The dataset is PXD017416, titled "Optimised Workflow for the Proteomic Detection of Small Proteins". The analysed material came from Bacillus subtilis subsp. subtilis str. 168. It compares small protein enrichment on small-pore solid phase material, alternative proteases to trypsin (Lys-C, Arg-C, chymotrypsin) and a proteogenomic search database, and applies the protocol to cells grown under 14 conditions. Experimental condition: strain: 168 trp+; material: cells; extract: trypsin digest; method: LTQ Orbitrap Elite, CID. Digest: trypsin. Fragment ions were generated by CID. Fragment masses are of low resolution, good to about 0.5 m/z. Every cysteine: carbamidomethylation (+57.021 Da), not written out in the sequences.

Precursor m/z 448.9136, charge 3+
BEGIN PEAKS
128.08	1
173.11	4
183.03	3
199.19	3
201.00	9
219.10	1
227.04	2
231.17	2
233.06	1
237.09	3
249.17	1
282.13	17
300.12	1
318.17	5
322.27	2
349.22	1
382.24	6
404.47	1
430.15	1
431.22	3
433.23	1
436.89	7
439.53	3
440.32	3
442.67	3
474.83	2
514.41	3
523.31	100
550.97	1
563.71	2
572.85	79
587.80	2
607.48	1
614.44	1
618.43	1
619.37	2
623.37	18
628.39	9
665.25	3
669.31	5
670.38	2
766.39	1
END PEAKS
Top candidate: VTVPVAIHLDHGS
How sure: 99%
Mods: none | Chemical formula: C60H97N17O18 | Theoretical neutral mass: 1343.7197 Da | Precursor mass error: -0.6 ppm | Bond coverage: 3 of 12 | Source protein: Probable fructose-bisphosphate aldolase (fbaA, P13243) | Position in protein: 76-88 | Taxon: Bacillus subtilis | Neutral mass: 1343.719 Da
Peak assignments: 173.11 (a2), 183.03 (b2-H2O), 201.00 (b2), 282.13 (b3-H2O or y3-H2O), 523.31 (y10^2+ or b10^2+), 572.85 (y11^2+), 623.37 (y12^2+), 665.25 (y6)